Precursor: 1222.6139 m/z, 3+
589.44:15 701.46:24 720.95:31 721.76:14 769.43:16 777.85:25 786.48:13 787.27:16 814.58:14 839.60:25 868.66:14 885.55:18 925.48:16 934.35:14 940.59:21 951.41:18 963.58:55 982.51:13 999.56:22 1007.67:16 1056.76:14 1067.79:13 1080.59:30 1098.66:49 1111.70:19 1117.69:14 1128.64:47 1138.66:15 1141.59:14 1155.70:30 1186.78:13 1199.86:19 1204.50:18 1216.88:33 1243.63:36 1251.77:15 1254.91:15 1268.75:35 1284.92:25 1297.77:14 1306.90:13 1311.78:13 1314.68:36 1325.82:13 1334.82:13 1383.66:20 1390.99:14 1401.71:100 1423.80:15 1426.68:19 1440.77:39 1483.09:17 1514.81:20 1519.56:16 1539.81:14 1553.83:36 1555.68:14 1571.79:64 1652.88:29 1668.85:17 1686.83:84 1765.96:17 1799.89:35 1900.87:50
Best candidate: LSDGGKAANANVGIGDIVLTIDGISADGMTHLEAQNK
Match confidence: 99%
Formula: C154H257N45O56S; Calculated mass: 3664.8367 Da; Mass error: -4.6 ppm; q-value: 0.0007
Fragment annotation: 589.44 is y5, 701.46 is y13++, 720.95 is b16++, 786.48 is a9 or y15++, 814.58 is b9, 839.60 is y7, 885.55 is b10, 934.35 is b20++, 940.59 is y8, 982.51 is b11-NH3, 999.56 is b11, 1007.67 is y19++, 1067.79 is b23-H2O++, 1080.59 is b12-H2O, 1098.66 is b12, 1117.69 is y34+++, 1128.64 is y10, 1138.66 is b13-NH3, 1155.70 is b13, 1199.86 is y23++, 1216.88 is parent-H2O+++, 1243.63 is y11, 1251.77 is b14-NH3, 1268.75 is b14, 1284.92 is y25++, 1314.68 is y12, 1325.82 is b15, 1383.66 is y13-H2O, 1401.71 is y13, 1423.80 is b16-NH3, 1426.68 is y28++, 1440.77 is b16, 1483.09 is b31++, 1514.81 is y14, 1519.56 is y30++, 1553.83 is b17, 1571.79 is y15, 1652.88 is b18, 1668.85 is y16-H2O, 1686.83 is y16, 1765.96 is b19, 1799.89 is y17, 1900.87 is y18

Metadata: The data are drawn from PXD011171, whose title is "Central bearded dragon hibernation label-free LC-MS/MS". Sampled organism(s): Pogona vitticeps. enzyme=trypsin. Mass spectrometer used: Orbitrap Fusion Lumos. The fragment scans are low resolution (about ±0.5 m/z).